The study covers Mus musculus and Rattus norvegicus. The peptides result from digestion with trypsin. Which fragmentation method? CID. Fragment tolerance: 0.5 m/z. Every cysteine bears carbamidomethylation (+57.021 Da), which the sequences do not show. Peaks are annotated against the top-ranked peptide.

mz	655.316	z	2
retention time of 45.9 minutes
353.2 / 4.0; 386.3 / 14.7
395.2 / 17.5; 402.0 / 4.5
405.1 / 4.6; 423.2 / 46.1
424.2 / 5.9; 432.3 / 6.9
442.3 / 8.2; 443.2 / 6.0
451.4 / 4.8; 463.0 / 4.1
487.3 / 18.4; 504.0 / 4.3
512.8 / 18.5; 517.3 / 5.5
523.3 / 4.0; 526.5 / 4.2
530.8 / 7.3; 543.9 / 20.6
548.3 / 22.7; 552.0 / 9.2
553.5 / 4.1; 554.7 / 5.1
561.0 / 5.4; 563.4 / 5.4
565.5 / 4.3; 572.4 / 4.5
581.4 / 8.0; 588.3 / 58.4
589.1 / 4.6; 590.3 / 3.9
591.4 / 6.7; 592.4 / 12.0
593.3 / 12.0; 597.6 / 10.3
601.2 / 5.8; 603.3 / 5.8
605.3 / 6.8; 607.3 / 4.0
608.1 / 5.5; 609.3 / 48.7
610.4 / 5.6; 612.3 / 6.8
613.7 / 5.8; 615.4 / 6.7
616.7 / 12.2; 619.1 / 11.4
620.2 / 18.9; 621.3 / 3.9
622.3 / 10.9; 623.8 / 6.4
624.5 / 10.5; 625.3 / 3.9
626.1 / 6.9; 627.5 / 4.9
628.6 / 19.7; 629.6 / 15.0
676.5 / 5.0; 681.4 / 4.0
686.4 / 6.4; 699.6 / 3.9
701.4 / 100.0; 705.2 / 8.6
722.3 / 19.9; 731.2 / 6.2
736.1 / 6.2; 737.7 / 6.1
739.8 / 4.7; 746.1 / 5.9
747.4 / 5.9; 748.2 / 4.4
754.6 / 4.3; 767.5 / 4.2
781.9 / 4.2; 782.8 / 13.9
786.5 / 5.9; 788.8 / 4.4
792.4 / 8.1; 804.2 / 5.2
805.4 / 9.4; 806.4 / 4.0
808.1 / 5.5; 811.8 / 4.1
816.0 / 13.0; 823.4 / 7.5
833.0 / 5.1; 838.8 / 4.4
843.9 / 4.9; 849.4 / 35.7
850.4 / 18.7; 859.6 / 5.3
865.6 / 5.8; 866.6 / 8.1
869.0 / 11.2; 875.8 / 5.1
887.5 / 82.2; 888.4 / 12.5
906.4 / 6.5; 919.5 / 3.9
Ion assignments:
* 386.3 = y3
* 487.3 = y4
* 588.3 = y5
* 701.4 = y6
* 887.5 = y7
* 512.8 = y8^2
* 548.3 = y9^2
* 423.2 = b4
* 609.3 = b5
* 722.3 = b6
* 823.4 = b7
* 405.1 = b4-H2O
* 805.4 = b7-H2O
* 395.2 = a4
* 424.2 = b4+i
* 610.4 = b5+i
* 806.4 = b7-H2O+i
* 888.4 = y7+i
What it could be:
* [Formyl]-ADAHWITTPNR: 80%
* none of these: 20%
Neutral mass: 1308.617 Da